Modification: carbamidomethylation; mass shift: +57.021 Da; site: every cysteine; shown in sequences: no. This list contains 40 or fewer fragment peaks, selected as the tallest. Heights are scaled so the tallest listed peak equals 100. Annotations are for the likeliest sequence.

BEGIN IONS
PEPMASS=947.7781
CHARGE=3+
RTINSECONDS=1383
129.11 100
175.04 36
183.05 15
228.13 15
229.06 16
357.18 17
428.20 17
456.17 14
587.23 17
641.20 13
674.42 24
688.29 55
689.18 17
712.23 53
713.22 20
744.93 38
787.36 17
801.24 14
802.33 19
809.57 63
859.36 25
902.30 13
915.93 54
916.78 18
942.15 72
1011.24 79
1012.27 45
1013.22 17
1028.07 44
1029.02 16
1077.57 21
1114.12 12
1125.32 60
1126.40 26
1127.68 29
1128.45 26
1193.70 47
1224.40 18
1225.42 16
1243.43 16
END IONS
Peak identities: 1011.24 (y9), 809.57 (b14 2+), 1125.32 (y10), 688.29 (b6 or b12 2+), 915.93 (b16 2+), 712.23 (y6), 1193.70 (y21 2+), 1012.27 (y9 isotope), 1028.07 (y18 2+), 744.93 (b13 2+), 175.04 (y1), 1126.40 (y10 isotope), 859.36 (b15 2+), 1077.57 (y19 2+), 713.22 (y6 isotope), 802.33 (y14 2+), 1224.40 (y11), 428.20 (a4), 587.23 (b5), 787.36 (b7), 357.18 (b3), 1243.43 (y22 2+), 229.06 (b4 2+), 1225.42 (y11 isotope), 228.13 (b2), 456.17 (b4), 641.20 (y5)
Best match: KVEVMTVSSNYHLEVNPSDAGMYDR
Certainty: very strong, 99%
Matched intensity: 70%
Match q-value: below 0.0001
Protein match: Replication factor C subunit 3 (RfC38, Q7KLW6)

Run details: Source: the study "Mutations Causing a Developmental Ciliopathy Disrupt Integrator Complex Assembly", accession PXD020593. Species listed for the study: Drosophila melanogaster and Homo sapiens. Proteins were subjected to digestion with trypsin. Spectra were acquired on Orbitrap Fusion. Expect fragment mass errors of up to 0.5 m/z.